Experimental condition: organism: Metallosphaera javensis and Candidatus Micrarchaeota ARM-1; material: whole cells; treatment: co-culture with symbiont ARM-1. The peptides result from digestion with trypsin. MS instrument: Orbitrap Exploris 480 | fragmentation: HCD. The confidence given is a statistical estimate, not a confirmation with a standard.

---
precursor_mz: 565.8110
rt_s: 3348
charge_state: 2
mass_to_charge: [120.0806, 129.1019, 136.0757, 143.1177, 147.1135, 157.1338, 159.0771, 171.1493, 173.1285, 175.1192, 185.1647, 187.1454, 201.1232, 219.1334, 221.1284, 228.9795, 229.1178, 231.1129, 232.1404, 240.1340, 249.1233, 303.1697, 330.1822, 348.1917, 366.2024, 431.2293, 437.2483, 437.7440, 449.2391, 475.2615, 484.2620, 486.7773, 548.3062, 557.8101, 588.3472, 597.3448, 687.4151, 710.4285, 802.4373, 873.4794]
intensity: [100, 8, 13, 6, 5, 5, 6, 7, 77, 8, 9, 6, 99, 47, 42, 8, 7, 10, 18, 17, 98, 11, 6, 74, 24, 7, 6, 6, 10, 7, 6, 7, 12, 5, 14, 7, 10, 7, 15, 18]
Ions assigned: y1 at 175.1192, y2 at 232.1404, y4 at 475.2615, y5 at 588.3472, y6 at 687.4151, y7 at 802.4373, y8 at 873.4794, y9^2 at 486.7773, b2 at 159.0771, b3-H2O at 240.1340
Match: GTVADVIKDGR (prob. 0.90)
PTMs: none; Specificity: one end was not made by the enzyme; Stretches of unproven order: G1-T2, K8-D9